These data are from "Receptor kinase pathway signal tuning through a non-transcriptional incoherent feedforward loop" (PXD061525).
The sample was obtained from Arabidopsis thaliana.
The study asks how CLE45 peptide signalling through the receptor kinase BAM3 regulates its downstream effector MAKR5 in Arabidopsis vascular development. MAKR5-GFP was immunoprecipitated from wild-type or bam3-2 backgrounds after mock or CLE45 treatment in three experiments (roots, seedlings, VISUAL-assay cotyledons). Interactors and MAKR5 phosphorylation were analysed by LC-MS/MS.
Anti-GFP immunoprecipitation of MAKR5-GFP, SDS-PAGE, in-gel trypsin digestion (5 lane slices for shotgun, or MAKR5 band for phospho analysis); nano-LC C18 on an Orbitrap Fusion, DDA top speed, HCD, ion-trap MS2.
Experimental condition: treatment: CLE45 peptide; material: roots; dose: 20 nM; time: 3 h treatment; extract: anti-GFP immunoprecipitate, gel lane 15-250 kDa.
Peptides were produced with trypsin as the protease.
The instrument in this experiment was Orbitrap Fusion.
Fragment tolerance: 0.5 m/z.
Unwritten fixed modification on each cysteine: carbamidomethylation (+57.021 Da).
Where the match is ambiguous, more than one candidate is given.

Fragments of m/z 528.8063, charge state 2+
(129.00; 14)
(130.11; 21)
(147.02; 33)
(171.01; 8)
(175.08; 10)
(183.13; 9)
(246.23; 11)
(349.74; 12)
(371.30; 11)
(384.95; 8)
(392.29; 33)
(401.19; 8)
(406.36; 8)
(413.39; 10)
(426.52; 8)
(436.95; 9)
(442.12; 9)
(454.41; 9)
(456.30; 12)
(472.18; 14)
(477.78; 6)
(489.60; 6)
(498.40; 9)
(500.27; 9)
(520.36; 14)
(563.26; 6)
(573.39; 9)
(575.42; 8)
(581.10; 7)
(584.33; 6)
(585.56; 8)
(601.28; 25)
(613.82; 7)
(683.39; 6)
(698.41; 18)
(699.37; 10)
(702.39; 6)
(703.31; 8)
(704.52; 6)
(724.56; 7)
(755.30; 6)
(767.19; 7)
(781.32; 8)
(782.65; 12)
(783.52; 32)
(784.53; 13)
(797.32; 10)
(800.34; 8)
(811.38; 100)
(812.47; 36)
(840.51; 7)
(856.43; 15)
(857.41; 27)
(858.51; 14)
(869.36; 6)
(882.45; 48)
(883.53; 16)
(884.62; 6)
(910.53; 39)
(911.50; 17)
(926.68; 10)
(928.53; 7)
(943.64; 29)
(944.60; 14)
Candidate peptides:
1. ISDREPLVK [0.99]
Formula: C46H81N13O15 | Monoisotopic mass: 1055.5975 Da | Precursor mass error: +0.5 ppm | Explained intensity: 50% | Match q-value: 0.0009 | Observed mass: 1055.598 Da | Stretches of unproven order: none
Peak assignments:
129.00 y1-H2O+
130.11 y1-NH3+
147.02 y1+
183.13 b2-H2O+
246.23 y2+
371.30 y6++
406.36 b7++
456.30 y4+
472.18 b4+
584.33 b5-NH3+
585.56 y5+
601.28 b5+
698.41 b6+
699.37 b6+ isotope
724.56 y6-NH3+
811.38 b7+
812.47 b7+ isotope
856.43 y7+
910.53 b8+
911.50 b8+ isotope
943.64 y8+
944.60 y8+ isotope